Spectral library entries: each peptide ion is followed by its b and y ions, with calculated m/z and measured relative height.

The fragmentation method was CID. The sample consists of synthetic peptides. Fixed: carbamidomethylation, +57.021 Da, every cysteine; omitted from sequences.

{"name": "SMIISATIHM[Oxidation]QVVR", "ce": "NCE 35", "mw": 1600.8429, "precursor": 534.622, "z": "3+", "peakList": [[175.1190, 7, "y1"], [187.1315, 3, "y3^2+"], [219.0798, 123, "b2"], [251.1608, 2, "y4^2+"], [274.1874, 5, "y2"], [332.1638, 120, "b3"], [373.2558, 7, "y3"], [393.2080, 21, "y6^2+"], [445.2479, 75, "b4"], [449.7500, 31, "y7^2+"], [477.7575, 17, "b9^2+"], [500.2738, 49, "y8^2+"], [501.3144, 15, "y4"], [551.2752, 13, "b10^2+"], [579.3084, 368, "y10^2+"], [603.3171, 5, "b6"], [615.3045, 6, "b11^2+"], [635.8505, 519, "y11^2+"], [648.3497, 13, "y5"], [664.8387, 5, "b12^2+"], [692.3925, 1000, "y12^2+"], [704.3647, 8, "b7"], [714.3729, 4, "b13^2+"], [757.9127, 6, "y13^2+"], [785.4087, 13, "y6"], [817.4488, 5, "b8"], [898.4927, 2, "y7"], [954.5077, 1, "b9"], [1101.5431, 1, "b10"]]}

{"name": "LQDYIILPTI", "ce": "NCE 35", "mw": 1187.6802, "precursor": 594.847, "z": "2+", "peakList": [[233.1496, 384, "y2"], [330.2024, 55, "y3"], [357.1768, 18, "b3"], [443.2864, 51, "y4"], [520.2402, 485, "b4"], [556.3705, 205, "y5"], [859.4924, 18, "b7"], [947.5448, 91, "y8"], [956.5452, 1000, "b8"], [1057.5928, 307, "b9"], [1075.6034, 37, "y9"]]}

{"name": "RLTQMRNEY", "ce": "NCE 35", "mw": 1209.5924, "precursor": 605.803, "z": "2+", "peakList": [[182.0812, 29, "y1"], [270.1924, 36, "b2"], [291.1375, 1, "y4^2+"], [311.1237, 3, "y2"], [315.6732, 2, "b5^2+"], [371.2401, 34, "b3"], [393.7238, 216, "b6^2+"], [420.6871, 22, "y6^2+"], [425.1667, 52, "y3"], [450.7452, 216, "b7^2+"], [471.2109, 26, "y7^2+"], [499.2987, 115, "b4"], [515.2665, 1000, "b8^2+"], [581.2678, 34, "y4"], [630.3392, 146, "b5"], [712.3083, 31, "y5"], [786.4403, 22, "b6"], [840.3669, 36, "y6"], [900.4832, 1, "b7"], [941.4146, 89, "y7"], [1029.5259, 2, "b8"], [1054.4987, 93, "y8"]]}